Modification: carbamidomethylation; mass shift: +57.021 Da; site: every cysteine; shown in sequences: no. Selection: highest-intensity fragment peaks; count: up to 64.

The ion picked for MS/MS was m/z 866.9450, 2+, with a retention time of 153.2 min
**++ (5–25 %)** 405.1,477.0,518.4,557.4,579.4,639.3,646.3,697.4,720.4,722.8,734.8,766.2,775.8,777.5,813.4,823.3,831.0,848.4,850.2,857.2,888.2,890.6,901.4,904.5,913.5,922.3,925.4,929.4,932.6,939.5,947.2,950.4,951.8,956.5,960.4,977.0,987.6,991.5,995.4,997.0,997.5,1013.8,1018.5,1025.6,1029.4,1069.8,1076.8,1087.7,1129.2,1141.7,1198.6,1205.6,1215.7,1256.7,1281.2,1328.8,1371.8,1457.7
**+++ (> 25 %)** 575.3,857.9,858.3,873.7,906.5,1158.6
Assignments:
y3: 405.1
y4: 518.4
y5-H2O: 557.4
y5: 575.3
b7-H2O: 639.3
y6: 646.3
b8-NH3: 697.4
y7: 777.5
p-H2O^2: 858.3
y8: 906.5
b10-NH3: 939.5
b10: 956.5
y10: 1076.8
b11: 1087.7
b12-NH3: 1141.7
b12: 1158.6
b13-NH3: 1198.6
b13: 1215.7
b14: 1328.8
b15: 1457.7
Suggested sequence: NLGAAMVGLEMAGLETR
Estimated confidence: near certain
Close rivals: none
Modifications: none | Chemical formula: C72H125N21O24S2 | Monoisotopic mass: 1731.8648 Da | Error: +6.2 ppm | Cleavages seen: 8 of 16 | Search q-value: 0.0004 | Protein: Pyridoxal 5'-phosphate synthase subunit PdxS (pdxS, S7TWT0) | Protein positions: 267-283 | Precursor neutral mass: 1731.875 Da

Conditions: The biological material was derived from Desulfococcus multivorans DSM 2059. Conditions of this sample: strain: 1be1 (DSM 2059); material: cells; extract: whole-cell lysate, tryptic digest (soluble proteins, shotgun). The proteins underwent trypsin digestion. The experiment used Bruker Daltonics amaZon series as its mass spectrometer. Low-resolution MS/MS; allow 0.5 m/z on fragment masses.